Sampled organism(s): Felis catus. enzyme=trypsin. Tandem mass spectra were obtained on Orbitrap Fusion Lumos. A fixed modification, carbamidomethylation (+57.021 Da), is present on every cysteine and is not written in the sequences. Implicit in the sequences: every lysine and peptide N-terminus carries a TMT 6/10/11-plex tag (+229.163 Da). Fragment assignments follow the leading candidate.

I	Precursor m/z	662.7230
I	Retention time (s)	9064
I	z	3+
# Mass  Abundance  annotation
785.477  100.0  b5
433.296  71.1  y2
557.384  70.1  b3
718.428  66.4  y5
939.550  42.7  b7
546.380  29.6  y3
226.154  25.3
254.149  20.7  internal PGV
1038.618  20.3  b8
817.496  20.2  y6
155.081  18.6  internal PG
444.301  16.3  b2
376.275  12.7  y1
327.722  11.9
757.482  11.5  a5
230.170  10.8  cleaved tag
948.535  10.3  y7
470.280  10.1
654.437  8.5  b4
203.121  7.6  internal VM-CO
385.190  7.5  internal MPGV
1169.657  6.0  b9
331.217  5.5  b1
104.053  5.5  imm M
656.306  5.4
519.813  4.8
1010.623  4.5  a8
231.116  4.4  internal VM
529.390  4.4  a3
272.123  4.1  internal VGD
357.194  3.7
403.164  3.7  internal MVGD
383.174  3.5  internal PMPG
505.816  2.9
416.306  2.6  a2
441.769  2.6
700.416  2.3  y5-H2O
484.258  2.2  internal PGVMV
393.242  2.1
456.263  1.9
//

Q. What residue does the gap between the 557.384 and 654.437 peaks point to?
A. A gap of 97.053 fits proline (P), residue mass 97.053.

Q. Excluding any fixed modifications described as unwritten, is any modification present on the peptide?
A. No, none to report.

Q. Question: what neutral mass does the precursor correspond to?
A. In daltons, 1985.147, from (m/z − 1.00728) × 3.

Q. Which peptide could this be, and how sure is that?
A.
* TLLPMPGVMVGDIGK | almost certain, 99%

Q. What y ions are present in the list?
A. y1, y2, y3, y5, y6 and y7.